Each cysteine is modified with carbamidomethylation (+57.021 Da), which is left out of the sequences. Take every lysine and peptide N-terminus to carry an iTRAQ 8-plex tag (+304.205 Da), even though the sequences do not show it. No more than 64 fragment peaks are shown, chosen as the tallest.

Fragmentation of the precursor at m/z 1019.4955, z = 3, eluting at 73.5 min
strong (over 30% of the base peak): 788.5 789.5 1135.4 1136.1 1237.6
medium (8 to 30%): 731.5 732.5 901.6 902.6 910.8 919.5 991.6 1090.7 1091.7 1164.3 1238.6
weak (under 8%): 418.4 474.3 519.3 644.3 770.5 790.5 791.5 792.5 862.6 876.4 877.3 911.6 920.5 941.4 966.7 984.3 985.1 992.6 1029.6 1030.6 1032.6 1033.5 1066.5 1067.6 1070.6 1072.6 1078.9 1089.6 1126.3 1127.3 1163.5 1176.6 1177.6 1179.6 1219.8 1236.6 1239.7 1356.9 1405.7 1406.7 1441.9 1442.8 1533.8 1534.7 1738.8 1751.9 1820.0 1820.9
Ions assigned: 474.3 is y4; 731.5 is y6 +PC; 788.5 is y7 +G; 901.6 is y8 +I; 1029.6 is y9 +Q; 1176.6 is y10 +F; 1820.0 is y15; 910.8 is y15++; 984.3 is y16++ +M(ox); 418.4 is b1 +I; 519.3 is b2 +T; 862.6 is b6; 991.6 is b7 +E; 1090.7 is b8 +V; 1237.6 is b9 +M(ox); 1405.7 is b11 +PA; 1533.8 is b12 +Q; 1751.9 is b13 +W(diox); 1135.4 is b17++; 1356.9 is b21++; 1441.9 is b23++ +GI; 1219.8 is b9-H2O; 1126.3 is b17-H2O++; 732.5 is y6 isotope; 789.5 is y7 isotope; 902.6 is y8 isotope; 992.6 is b7 isotope; 1030.6 is y9 isotope; 1091.7 is b8 isotope; 1177.6 is y10 isotope; 1238.6 is b9 isotope; 1406.7 is b11 isotope; 1534.7 is b12 isotope; 1820.9 is y15 isotope
Proposed peptide: ITGTNAEVM(ox)PAQW(diox)EFQIGPCEGIR
Confidence: 90%
Also possible: none close
Bond coverage: 17 of 23
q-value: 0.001
Precursor neutral mass: 3055.465 Da
Order not shown by the fragments: G3-A6, P10-A11, P19-C20, G22-I23

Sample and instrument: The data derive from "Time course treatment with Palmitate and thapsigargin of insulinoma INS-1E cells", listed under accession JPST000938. Sample from Rattus rattus. Sample details: material: INS-1E insulinoma cells; strain: INS-1E. Peptides were produced with trypsin as the protease. Instrument: LTQ Orbitrap Velos, CID. Fragment m/z values are accurate only to about 0.5.